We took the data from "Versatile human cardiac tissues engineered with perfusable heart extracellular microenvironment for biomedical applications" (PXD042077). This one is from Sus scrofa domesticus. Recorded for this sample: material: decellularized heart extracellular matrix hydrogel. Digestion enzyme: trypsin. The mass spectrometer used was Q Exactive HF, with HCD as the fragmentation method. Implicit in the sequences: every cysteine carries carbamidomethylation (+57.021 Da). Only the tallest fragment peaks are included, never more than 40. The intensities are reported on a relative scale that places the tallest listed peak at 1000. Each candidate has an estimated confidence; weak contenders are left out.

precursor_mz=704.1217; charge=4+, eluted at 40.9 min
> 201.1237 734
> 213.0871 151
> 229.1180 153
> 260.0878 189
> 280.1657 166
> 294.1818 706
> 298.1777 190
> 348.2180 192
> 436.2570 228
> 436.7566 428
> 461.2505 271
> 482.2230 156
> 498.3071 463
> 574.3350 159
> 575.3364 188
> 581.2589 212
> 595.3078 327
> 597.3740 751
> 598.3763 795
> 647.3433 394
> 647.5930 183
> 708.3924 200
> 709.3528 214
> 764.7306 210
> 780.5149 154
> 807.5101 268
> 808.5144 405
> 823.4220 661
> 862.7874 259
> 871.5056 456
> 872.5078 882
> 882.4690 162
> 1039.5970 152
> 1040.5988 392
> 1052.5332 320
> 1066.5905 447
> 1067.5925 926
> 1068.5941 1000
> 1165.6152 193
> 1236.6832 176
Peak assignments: 294.1818 y2, 581.2589 y5, 709.3528 y6, 1052.5332 y9, 1165.6152 y10, 229.1180 b2, 823.4220 b8, 201.1237 a2, 298.1777 a3, 482.2230 int(PPDTA), 595.3078 int(PPDTAL)
Possible sequences:
  DLPPDTALLDLQNNKITEIKDGDFK	0.90
Modifications: none
Molecular formula: C124H201N31O43
Calculated mass: 2812.4495 Da
Mass error: +2.9 ppm
Share of listed intensity explained: 27%
Bond coverage: 7 of 24
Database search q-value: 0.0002
Residues whose order the peaks leave open: D1-L2, P3-L8, L9-K15, T17-I19, D21-D23, F24-K25